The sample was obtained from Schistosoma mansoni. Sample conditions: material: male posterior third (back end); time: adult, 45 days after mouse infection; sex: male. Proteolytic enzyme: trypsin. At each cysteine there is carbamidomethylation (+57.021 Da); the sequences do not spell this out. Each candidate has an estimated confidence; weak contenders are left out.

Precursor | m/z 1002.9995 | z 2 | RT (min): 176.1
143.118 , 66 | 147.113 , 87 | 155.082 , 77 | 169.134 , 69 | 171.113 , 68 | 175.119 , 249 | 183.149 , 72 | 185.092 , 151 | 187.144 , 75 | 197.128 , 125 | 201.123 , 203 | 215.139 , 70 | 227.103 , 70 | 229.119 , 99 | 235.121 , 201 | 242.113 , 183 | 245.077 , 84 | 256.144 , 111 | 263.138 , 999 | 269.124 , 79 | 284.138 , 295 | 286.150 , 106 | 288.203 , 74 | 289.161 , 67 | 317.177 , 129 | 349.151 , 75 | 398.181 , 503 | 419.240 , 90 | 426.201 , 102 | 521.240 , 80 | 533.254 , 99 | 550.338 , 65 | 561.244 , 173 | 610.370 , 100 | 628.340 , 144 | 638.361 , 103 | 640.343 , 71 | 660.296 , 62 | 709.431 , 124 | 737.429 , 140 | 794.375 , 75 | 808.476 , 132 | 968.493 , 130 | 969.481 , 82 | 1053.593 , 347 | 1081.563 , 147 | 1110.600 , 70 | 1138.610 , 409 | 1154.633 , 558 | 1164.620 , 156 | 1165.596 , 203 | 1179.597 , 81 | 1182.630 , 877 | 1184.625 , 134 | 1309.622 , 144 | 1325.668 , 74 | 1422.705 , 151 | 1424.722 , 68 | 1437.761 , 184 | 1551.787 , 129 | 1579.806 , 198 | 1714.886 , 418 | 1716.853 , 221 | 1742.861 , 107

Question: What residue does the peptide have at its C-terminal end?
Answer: The residue is phenylalanine (F).

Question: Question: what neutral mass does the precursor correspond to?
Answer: Computed: 2003.984 Da. Method: (m/z − 1.00728) × 2.

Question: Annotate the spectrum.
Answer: 263.14 [y2], 426.20 [y3], 286.15 [b2], 638.36 [b6], 737.43 [b7], 808.48 [b8], 968.49 [b9], 1182.63 [b11], 640.34 [b12^2+], 1579.81 [b14], 1742.86 [b15], 269.12 [b2-NH3], 1164.62 [b11-H2O], 1165.60 [b11-NH3], 610.37 [a6], 709.43 [a7], 1154.63 [a11], 398.18 [int PWN], 561.24 [int PWNY]

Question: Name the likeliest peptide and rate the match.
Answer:
1. REPVGVVACITPWNYPF - almost certain, 99%

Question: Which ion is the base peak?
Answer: The identity of the m/z 263.138 peak is y2: the last 2 residues (PF), charge 1+.

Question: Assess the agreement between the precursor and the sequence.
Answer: Theory gives m/z 1003.0037; the error is then -4.1 ppm.

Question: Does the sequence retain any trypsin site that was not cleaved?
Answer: Number missed: 1, directly after R1.

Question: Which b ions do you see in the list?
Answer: b2, b6, b7, b8, b9, b11, b12, b14 and b15.